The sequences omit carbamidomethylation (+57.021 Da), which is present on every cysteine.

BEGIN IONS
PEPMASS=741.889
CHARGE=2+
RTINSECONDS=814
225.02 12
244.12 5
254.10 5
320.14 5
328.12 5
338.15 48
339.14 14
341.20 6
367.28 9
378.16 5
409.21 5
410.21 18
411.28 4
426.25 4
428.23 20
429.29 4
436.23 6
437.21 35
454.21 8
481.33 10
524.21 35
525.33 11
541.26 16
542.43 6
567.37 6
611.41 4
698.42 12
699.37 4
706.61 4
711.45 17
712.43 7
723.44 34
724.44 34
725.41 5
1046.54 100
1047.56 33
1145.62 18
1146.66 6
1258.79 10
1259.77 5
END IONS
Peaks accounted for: [(1046.54, "y10+"), (524.21, "y10++"), (1145.62, "y11+"), (1258.79, "y12+"), (698.42, "y13++"), (225.02, "b2+"), (338.15, "b3+"), (437.21, "b4+"), (320.14, "b3-H2O+"), (409.21, "a4+"), (1047.56, "y10+ isotope"), (1146.66, "y11+ isotope"), (1259.77, "y12+ isotope")]
Leading candidate: SHLVPQQSMSAVAK (confidence 90%)
Matched intensity: 55% | Protein match: Uncharacterized protein (Tb10.6k15.1050, Q38A40) | Location: 121-134 | Taxon: Trypanosoma brucei

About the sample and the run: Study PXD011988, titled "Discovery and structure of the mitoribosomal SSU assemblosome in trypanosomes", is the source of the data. The sample was prepared from Trypanosoma brucei brucei TREU927. Sample conditions: strain: TREU927; material: affinity-purified mitoribosomal small subunit assembly intermediate. The protease used was trypsin. MS instrument: LTQ Orbitrap Elite. MS2 resolution: low (0.5 m/z tolerance).